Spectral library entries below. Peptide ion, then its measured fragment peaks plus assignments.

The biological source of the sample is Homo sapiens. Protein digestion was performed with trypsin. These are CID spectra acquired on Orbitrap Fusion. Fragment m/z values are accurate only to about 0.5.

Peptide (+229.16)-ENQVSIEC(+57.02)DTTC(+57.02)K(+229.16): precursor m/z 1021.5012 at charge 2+
359.1   8
376.4   8
473.2   12 = b2
490.2   8
536.3   14 = y2
573.3   14 = a3
601.3   40 = b3
637.4   15 = y3
672.3   23 = a4
688.5   9
700.3   49 = b4
738.3   94 = y4
739.5   7 = y4 M+1
769.3   11 = b5-H2O
775.4   7
787.3   32 = b5
853.3   17 = y5
872.3   12
882.3   22 = b6-H2O
888.3   8
900.3   29 = b6
901.3   7 = b6 M+1
921.2   5
942.7   9
967.4   16
968.8   8
975.7   19
985.4   21
990.0   19
995.0   6
996.0   7
997.0   7
999.2   26
1003.3   33
1004.1   11
1012.7   67 = p-H2O 2+
1029.3   11 = b7
1124.2   11
1142.2   64 = y7
1143.3   12 = y7 M+1
1189.3   8 = b8
1255.4   30 = y8
1287.5   9 = b9-NH3
1304.5   78 = b9
1305.6   8 = b9 M+1
1324.4   9 = y9-H2O
1342.4   100 = y9
1343.6   15 = y9 M+1
1405.7   6 = b10
1441.6   30 = y10
1506.9   5
1570.0   7
1666.7   11 = b12 or y12-NH3
1683.9   17 = y12
1684.8   6 = y12 M+1
1812.7   10
1866.5   6
1869.5   6
1883.3   20
1884.3   29
1885.2   12
1886.1   19
1887.3   15
1888.2   6
Confidence: very high